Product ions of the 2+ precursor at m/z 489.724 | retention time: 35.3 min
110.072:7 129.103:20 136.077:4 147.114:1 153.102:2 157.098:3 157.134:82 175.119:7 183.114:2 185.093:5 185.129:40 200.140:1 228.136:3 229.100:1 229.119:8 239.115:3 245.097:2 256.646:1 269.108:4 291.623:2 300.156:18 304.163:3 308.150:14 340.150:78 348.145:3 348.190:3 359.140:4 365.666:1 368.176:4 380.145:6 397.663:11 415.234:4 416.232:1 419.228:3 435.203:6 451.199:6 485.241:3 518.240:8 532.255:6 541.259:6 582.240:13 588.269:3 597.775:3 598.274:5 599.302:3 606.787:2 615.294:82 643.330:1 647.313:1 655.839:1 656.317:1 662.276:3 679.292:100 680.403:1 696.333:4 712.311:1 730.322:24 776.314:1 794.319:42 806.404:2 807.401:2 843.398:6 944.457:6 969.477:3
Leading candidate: ALDPMM(+15.99)ER - 0.70; or ALDPM(+15.99)MER - 0.30
These differ only in where the modification sits.
Species: Homo sapiens
Precursor neutral mass: 977.433 Da
Labelled peaks (top candidate): 157.13: a2, 175.12: y1, 185.13: b2, 229.10: int. PM, 229.12: int. LD, 291.62: y4^2, 300.16: b3, 304.16: y2, 308.15: y5-CH4SO^2, 340.15: y5^2, 365.67: y6-CH4SO^2, 397.66: y6^2, 451.20: y3, 518.24: y4-CH4SO, 582.24: y4, 615.29: y5-CH4SO, 679.29: y5, 730.32: y6-CH4SO, 776.31: y6-H2O, 794.32: y6

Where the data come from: The sample was obtained from Homo sapiens. Peptides were produced with trypsin as the protease. Fragmented using HCD.